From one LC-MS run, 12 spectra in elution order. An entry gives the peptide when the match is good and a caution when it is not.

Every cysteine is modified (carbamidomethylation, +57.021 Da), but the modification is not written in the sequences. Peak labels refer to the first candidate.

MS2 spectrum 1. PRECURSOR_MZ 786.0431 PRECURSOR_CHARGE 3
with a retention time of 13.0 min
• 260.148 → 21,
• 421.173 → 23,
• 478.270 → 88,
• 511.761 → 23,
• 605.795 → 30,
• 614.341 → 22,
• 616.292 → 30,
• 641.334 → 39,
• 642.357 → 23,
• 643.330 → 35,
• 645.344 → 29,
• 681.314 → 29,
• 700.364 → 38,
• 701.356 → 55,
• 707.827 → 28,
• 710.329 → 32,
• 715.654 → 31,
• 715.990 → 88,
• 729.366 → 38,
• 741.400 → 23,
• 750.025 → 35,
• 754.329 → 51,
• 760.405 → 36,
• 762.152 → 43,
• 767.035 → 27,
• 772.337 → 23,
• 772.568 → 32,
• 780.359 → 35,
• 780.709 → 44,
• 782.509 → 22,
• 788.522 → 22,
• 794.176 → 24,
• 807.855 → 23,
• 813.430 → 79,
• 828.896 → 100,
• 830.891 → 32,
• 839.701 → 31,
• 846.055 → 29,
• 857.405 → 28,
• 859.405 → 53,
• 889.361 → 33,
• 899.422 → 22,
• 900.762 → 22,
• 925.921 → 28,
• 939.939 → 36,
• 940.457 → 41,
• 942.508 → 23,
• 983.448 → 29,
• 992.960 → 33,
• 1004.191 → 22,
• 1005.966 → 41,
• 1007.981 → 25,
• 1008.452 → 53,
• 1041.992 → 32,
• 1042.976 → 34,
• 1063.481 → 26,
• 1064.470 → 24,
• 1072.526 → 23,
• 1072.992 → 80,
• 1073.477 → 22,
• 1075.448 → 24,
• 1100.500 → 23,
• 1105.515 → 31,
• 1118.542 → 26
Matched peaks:
- y6, 643.330
- y7 +G, 700.364
- y8 +L, 813.430
- y9 +E, 942.508
- y17(2+), 939.939
- y18(2+) +H, 1008.452
- b4, 478.270
- b5 +Y, 641.334
- b9, 1100.500
- b12(2+) +KGE, 707.827
- b13(2+) +E, 772.337
- b14(2+) +L, 828.896
- b15(2+) +G, 857.405
- b20(2+), 1105.515
- y19-18(2+), 1063.481
- b10-18(2+), 605.795
- b17-17(2+), 925.921
- b18-17(2+), 983.448
- prec-17(3+), 780.359
Possible peptides: {"VLQHYQESDKGEELGPGN(deam)VQK": 0.55, "VLQHYQESDKGEELGPGNVQ(deam)K": 0.30, "something else": 0.15}
The peaks do not settle the modification site.

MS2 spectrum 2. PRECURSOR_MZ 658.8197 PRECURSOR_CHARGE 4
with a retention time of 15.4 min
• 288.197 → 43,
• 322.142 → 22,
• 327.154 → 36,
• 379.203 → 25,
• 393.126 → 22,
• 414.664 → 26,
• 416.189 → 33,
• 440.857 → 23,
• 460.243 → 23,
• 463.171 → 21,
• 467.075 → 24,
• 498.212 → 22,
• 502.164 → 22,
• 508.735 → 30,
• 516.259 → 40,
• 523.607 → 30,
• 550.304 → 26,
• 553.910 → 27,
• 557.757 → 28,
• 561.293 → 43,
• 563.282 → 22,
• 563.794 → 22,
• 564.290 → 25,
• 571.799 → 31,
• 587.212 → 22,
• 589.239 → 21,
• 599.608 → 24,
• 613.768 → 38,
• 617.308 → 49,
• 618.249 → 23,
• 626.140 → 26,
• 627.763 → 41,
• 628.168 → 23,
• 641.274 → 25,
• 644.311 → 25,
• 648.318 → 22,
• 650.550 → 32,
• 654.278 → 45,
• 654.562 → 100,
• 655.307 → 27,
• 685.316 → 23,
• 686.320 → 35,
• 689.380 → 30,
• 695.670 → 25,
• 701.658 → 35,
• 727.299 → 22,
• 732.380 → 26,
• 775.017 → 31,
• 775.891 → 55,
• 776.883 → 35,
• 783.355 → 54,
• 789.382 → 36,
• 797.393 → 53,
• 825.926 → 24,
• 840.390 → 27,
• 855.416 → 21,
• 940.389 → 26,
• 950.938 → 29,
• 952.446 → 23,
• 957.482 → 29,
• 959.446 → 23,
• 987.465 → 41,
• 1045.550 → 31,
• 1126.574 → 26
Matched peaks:
- y2 +LR, 288.197
- y4 +GD, 460.243
- y5 +T, 561.293
- y6 +K(carb), 732.380
- y9 +ALE, 1045.550
- y10(2+) +P, 571.799
- y14(2+), 797.393
- y21(3+), 840.390
- b3 +IHQ, 379.203
- b4 +H, 516.259
- b5 +T, 617.308
- b7 +CY, 940.389
- b16(2+), 950.938
- y8-17, 957.482
- y10-17(2+), 563.282
- prec-17(4+), 654.562
Possible peptides: {"IHQHTCYVGEQHPALEK(carb)TGDLR": 0.35, "something else": 0.65}

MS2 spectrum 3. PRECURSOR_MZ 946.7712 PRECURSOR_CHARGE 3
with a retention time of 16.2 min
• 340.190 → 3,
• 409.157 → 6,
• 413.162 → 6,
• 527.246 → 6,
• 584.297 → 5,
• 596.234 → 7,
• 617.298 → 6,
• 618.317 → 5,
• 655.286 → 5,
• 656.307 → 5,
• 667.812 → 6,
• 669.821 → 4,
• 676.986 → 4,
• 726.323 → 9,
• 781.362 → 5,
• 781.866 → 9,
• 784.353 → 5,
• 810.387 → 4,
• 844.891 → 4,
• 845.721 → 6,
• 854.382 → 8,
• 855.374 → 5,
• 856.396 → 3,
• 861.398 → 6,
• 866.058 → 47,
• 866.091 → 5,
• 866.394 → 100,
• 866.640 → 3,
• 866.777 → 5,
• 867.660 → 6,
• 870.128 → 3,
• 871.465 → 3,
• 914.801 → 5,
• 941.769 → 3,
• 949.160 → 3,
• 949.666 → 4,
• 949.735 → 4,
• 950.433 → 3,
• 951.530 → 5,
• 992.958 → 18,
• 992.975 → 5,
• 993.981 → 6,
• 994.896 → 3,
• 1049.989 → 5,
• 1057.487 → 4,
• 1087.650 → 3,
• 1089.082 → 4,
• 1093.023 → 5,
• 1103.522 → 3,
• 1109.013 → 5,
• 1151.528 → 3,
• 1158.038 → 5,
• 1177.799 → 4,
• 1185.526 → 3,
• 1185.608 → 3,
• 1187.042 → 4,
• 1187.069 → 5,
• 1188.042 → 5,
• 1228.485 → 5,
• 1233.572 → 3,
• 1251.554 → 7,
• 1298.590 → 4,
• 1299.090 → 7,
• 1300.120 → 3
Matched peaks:
- y11, 1233.572
- y11(2+), 617.298
- y12(2+) +T, 667.812
- y15(2+) +QPE, 844.891
- y18(2+) +PQA, 992.958
- y22(2+), 1185.526
- y24(2+) +PE, 1298.590
- y24(3+), 866.058
- b3 +LEP, 340.190
- b6 +EGE, 655.286
- b7 +A, 726.323
- b8 +Q, 854.382
- b22(2+), 1151.528
- y24(3+) 13C, 866.394
- y24(2+) 13C, 1299.090
Possible peptides: {"LEPEGEAQPQAQPETKPEGT(-h2o)AMQM(ox)SR": 0.15, "LEPEGEAQPQAQPETKPE(-h2o)GTAM(ox)QMSR": 0.10, "LEPEGEAQPQAQPETKPE(-h2o)GTAMQM(ox)SR": 0.05, "LEPEGEAQPQAQPETKPEGTAMQM(ox)S(-h2o)R": 0.05, "something else": 0.65}
The peaks do not settle the modification site.

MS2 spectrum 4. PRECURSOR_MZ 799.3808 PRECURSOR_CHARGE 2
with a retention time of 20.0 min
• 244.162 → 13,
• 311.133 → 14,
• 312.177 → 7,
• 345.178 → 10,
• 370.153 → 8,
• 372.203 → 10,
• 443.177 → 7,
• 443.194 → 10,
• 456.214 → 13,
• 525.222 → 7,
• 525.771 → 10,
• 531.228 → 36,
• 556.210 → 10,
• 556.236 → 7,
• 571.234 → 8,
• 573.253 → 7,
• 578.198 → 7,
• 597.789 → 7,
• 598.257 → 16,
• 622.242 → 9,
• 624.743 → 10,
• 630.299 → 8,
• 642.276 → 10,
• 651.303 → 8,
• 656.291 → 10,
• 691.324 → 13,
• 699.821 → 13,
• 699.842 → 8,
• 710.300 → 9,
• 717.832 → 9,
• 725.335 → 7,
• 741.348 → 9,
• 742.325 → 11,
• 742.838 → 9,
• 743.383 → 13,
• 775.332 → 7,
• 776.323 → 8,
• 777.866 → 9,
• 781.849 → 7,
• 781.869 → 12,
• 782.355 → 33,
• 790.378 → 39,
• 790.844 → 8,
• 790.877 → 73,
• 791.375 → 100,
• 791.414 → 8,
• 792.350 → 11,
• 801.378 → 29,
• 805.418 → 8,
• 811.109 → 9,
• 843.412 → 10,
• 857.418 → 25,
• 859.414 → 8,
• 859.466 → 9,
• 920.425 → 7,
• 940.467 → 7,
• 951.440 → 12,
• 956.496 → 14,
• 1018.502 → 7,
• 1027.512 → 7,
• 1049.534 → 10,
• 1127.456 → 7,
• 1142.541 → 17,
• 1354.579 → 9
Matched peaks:
- y4, 531.228
- y5 +V, 630.299
- y6 +I, 743.383
- y7 +N, 857.418
- y8 +V, 956.496
- y9 +A, 1027.512
- y10 +D, 1142.541
- y12(2+) +QQ, 699.842
- b4, 456.214
- b5 +D, 571.234
- b6 +A, 642.276
- b7 +V, 741.348
- y12-17(2+), 691.324
- b3-17, 311.133
- b9-17, 951.440
- b10-18, 1049.534
- b13-17(2+), 717.832
- prec-18(2+), 790.378
- prec-17(2+), 790.877
- prec-17(2+) 13C, 791.375
Possible peptides: {"QAQQDAVNIVCHSK": 0.99}

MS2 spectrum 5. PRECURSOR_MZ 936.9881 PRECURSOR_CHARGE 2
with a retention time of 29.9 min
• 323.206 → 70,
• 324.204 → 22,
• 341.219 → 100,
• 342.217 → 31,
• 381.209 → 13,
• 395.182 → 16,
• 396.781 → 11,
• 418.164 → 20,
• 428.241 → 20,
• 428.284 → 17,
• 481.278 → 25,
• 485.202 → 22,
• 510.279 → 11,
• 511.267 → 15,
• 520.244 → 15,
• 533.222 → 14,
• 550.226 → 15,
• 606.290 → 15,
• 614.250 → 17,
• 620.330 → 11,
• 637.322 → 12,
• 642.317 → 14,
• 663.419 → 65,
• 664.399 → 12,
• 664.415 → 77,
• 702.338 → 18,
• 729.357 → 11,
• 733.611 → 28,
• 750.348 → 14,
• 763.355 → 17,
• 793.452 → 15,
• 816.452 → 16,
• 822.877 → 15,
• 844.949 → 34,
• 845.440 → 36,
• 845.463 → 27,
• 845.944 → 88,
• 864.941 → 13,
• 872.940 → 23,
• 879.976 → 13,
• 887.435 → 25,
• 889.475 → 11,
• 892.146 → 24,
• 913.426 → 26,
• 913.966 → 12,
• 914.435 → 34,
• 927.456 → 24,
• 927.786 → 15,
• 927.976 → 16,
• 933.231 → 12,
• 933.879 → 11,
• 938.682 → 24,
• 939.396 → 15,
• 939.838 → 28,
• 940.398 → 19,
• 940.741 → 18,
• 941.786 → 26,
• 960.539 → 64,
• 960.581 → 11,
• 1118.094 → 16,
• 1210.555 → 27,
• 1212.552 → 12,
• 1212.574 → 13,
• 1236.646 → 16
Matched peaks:
- y3 +PPK, 341.219
- y6 +PPK, 663.419
- y9 +PAE, 960.539
- y11 +EF, 1236.646
- y15(2+), 844.949
- b4, 381.209
- b6 +QQ, 637.322
- b8 +EF, 913.426
- b11 +PAE, 1210.555
- y3-18, 323.206
- y8-18, 845.463
- prec-18(2+), 927.976
- int. PAEPPK, 620.330
Possible peptides: {"PSPVQQEFPAEPPKPPK": 0.70, "something else": 0.30}

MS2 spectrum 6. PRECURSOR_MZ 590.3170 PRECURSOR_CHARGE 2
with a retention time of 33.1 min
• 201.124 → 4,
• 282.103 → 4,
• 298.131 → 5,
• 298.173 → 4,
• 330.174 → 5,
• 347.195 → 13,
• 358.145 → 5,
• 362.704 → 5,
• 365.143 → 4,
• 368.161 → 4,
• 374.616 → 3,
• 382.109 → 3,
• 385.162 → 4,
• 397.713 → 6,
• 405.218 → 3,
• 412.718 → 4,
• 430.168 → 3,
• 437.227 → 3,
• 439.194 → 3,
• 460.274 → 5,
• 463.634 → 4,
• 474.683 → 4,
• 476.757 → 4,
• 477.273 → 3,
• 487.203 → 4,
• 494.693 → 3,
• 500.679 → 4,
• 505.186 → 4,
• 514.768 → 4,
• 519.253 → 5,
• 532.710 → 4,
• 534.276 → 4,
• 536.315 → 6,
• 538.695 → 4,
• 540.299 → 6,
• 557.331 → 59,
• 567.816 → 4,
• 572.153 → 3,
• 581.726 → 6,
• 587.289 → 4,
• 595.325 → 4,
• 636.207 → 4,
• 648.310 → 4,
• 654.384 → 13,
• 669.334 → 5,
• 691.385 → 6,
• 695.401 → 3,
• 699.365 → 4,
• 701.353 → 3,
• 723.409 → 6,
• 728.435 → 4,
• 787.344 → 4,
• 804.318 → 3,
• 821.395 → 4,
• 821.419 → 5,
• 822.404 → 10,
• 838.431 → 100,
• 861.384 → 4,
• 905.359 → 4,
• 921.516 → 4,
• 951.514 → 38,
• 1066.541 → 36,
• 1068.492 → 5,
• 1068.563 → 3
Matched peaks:
- y5, 557.331
- y6 +P, 654.384
- y7 +S(-h2o), 723.409
- y8 +D, 838.431
- y9 +I, 951.514
- y10 +D, 1066.541
- y3-17, 330.174
- a2, 201.124
- int. DS(-h2o)P, 282.103
Possible peptides: {"LDIDS(-h2o)PPITAR": 0.70, "LDID(-h2o)SPPITAR": 0.15}
The peaks do not settle the modification site.

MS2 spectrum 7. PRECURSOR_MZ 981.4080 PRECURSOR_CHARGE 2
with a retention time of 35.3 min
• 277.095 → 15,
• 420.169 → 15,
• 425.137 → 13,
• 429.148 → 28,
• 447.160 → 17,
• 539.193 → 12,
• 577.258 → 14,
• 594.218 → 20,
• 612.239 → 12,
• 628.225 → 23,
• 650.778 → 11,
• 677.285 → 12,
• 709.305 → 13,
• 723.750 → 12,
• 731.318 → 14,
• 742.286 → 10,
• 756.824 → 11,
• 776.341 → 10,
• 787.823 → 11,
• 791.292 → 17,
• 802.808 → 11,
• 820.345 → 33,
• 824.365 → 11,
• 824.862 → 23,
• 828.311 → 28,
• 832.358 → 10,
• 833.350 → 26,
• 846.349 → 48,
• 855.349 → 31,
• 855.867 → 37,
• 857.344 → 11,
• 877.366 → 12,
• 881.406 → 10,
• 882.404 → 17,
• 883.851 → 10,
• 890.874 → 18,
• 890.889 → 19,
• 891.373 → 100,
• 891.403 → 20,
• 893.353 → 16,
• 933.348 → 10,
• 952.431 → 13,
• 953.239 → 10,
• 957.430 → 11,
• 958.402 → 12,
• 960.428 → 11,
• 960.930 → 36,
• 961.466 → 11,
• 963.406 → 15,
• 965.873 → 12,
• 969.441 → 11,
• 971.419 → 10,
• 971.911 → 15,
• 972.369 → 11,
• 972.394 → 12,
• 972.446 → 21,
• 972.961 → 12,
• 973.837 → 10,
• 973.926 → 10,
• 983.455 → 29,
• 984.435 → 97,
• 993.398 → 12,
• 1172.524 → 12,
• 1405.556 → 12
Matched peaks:
- y7, 791.292
- y9 +TT, 993.398
- b8, 882.404
- b9 +S, 969.441
- b14(2+), 776.341
- b16(2+) +SA, 855.349
- b17(2+) +A, 890.889
- b9-17, 952.431
- b11-18(2+), 577.258
- b16-18(2+), 846.349
Possible peptides: {"QAHGYPDLSTTYCGSAAY": 0.65, "something else": 0.35}

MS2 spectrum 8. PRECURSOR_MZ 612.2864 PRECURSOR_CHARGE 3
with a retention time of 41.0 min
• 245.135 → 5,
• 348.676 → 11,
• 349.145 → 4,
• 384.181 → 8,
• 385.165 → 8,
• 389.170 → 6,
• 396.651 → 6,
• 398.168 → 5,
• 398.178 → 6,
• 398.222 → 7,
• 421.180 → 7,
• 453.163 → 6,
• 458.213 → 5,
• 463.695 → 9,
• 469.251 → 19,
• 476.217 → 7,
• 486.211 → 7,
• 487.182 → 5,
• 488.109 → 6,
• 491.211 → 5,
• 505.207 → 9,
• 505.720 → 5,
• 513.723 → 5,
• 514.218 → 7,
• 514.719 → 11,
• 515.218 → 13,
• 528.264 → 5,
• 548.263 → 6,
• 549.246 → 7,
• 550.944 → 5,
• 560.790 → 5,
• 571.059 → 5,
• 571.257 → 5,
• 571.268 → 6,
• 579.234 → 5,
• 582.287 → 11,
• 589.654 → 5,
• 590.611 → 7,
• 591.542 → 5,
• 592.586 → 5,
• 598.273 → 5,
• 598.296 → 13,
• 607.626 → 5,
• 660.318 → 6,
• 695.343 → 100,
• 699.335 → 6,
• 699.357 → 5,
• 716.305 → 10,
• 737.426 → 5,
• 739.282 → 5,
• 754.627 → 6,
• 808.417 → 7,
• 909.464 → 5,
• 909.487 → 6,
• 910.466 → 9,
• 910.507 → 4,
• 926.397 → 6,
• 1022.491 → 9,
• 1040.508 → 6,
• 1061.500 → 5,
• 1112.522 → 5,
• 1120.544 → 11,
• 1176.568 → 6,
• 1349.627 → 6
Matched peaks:
- y3 +FFR, 469.251
- y4 +E, 598.296
- y5 +P, 695.343
- y6 +I, 808.417
- y7 +T, 909.487
- y8 +M, 1040.508
- y11 +E(-h2o)TP, 1349.627
- b5, 486.211
- b8(2+) +E(-h2o)TP, 398.178
- b9 +M, 926.397
- b9(2+), 463.695
- b10(2+) +T, 514.218
- y8-18, 1022.491
- y9-17, 1120.544
- b6-18, 579.234
- b8-18(2+), 389.170
- b10-18(2+), 505.207
Possible peptides: {"HGPGHE(-h2o)TPMTIPEFFR": 0.25, "HGPGHET(-h2o)PMTIPEFFR": 0.10, "something else": 0.65}
The peaks do not settle the modification site.

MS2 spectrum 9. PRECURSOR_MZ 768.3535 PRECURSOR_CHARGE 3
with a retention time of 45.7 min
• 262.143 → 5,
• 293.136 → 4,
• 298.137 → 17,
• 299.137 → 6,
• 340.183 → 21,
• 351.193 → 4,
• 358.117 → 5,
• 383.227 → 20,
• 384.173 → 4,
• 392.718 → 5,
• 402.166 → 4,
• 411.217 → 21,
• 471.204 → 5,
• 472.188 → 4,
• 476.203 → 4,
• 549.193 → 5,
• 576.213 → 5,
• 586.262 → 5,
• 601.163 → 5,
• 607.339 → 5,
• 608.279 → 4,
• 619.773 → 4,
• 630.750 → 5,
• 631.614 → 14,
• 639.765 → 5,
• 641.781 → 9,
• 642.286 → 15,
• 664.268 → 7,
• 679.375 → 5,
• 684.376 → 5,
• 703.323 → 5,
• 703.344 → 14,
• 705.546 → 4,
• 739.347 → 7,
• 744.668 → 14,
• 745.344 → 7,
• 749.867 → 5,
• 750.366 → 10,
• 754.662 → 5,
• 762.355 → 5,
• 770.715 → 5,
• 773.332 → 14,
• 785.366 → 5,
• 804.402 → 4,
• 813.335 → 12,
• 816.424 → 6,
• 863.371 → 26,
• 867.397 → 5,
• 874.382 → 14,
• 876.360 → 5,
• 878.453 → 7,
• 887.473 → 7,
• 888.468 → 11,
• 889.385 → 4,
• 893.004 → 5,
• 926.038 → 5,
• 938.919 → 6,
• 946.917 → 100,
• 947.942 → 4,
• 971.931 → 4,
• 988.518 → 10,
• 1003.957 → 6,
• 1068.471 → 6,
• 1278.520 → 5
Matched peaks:
- y5(2+), 293.136
- y6 +G, 642.286
- y7 +M, 773.332
- y8 +T, 874.382
- y12, 1278.520
- y12(2+), 639.765
- y15(2+) +AEF, 813.335
- y18(2+) +PAV, 946.917
- y21(3+) +PEL, 744.668
- b3 +APE, 298.137
- b4 +L, 411.217
- b9, 878.453
- b19(2+), 971.931
- y12-18(2+), 630.750
- y17-18(2+), 889.385
- a4, 383.227
- prec-18(3+), 762.355
- int. PEL, 340.183
- int. PELPAV, 607.339
Possible peptides: {"APELPAVAEFSTSETMGHSADR": 0.90}

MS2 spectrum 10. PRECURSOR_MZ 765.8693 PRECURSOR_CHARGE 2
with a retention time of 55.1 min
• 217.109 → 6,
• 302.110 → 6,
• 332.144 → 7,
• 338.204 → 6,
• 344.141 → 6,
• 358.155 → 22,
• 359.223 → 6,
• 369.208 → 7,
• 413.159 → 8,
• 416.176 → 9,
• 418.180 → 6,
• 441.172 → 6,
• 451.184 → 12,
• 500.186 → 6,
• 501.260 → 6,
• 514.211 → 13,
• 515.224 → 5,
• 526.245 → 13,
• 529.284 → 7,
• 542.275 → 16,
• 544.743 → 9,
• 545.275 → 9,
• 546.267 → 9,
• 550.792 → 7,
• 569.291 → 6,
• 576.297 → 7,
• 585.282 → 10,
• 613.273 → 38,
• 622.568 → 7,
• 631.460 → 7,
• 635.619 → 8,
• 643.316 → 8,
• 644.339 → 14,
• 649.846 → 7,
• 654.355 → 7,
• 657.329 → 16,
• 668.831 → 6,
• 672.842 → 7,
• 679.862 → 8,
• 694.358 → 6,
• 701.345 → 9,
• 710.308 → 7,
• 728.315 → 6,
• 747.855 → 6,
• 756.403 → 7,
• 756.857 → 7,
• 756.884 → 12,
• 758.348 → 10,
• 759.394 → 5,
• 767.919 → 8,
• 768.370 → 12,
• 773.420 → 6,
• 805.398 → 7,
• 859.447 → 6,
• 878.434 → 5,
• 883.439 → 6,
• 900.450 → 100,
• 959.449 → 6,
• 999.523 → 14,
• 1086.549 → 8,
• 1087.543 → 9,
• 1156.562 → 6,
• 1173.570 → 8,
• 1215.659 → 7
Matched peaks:
- y8, 900.450
- y9 +V, 999.523
- y10 +S, 1086.549
- y11 +S, 1173.570
- y13(2+) +DI, 701.345
- b3 +EDI, 358.155
- y3-17, 332.144
- y8-17, 883.439
- y11-17, 1156.562
- b5-18, 514.211
- b6-18, 613.273
- b10-18(2+), 526.245
- prec-18(2+), 756.857
- y10 13C, 1087.543
Possible peptides: {"EDISSVPFGHLDSK": 0.85, "something else": 0.15}

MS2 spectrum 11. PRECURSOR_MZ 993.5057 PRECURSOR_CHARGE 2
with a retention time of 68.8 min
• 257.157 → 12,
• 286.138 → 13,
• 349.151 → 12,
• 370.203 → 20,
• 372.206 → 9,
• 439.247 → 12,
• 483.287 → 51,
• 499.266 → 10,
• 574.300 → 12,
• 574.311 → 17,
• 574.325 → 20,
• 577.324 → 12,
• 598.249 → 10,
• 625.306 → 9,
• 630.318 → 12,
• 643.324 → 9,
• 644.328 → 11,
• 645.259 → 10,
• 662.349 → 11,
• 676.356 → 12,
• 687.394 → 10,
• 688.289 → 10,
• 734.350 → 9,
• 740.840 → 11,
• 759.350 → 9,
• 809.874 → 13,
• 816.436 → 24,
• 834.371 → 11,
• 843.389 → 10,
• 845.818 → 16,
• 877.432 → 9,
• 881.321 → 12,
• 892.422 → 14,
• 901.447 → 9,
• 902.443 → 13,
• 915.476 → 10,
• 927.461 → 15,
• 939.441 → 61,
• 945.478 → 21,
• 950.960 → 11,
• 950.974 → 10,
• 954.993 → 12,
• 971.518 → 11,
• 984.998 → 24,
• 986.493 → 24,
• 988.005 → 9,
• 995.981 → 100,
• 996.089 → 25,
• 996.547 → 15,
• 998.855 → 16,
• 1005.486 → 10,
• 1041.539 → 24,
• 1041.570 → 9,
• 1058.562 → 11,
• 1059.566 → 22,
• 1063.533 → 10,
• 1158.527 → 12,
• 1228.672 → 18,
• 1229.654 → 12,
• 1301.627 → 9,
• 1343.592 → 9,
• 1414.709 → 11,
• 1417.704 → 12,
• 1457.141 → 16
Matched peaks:
- y5, 574.325
- y6 +L, 687.394
- y7 +E, 816.436
- y8 +E, 945.478
- y9 +I, 1058.562
- y11 +GL, 1228.672
- y16(2+), 901.447
- b4, 370.203
- b5 +L, 483.287
- b6 +C, 643.324
- b10, 1041.539
- y8-18, 927.461
- y10-18(2+), 577.324
- y16-18(2+), 892.422
- b6-18, 625.306
- prec-17(2+), 984.998
- int. DGL, 286.138
Possible peptides: {"ALNALCDGLIEELN(deam)QALK": 0.50, "ALNALCDGLIEELNQ(deam)ALK": 0.30, "something else": 0.20}
The peaks do not settle the modification site.

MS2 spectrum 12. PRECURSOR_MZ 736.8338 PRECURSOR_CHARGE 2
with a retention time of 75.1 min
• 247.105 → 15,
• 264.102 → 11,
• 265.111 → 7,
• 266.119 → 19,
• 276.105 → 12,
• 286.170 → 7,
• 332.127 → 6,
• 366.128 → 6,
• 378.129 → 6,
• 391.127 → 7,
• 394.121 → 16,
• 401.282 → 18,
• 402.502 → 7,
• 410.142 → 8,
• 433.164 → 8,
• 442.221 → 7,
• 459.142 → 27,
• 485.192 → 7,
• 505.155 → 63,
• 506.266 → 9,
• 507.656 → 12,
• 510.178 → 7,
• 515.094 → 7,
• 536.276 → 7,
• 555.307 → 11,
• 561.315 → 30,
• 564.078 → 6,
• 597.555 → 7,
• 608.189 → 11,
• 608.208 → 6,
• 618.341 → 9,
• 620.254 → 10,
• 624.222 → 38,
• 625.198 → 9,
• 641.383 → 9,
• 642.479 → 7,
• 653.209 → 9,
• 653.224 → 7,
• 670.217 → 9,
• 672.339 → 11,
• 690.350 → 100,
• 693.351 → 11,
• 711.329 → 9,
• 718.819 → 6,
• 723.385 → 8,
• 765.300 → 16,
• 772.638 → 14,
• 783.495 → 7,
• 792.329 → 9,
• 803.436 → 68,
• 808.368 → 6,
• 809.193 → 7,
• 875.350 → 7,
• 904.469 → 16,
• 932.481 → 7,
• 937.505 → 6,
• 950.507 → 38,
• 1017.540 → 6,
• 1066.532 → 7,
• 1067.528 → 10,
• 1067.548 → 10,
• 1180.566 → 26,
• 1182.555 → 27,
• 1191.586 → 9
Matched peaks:
- y3 +LLR, 401.282
- y4 +C, 561.315
- y5 +E, 690.350
- y6 +I, 803.436
- y7 +F, 950.507
- y9 +DD, 1180.566
- b5, 670.217
- y5-18, 672.339
- y7-18, 932.481
- b4-18, 505.155
- b6-18, 765.300
- a2, 265.111
- int. DDF, 378.129
- int. YDD, 394.121
Possible peptides: {"EYDDFIECLLR": 0.99}

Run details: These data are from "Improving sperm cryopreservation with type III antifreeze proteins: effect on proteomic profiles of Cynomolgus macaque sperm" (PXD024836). Sample details: organism: Macaca fascicularis; material: sperm. The proteins had been digested by trypsin. Instrument of acquisition: timsTOF Pro.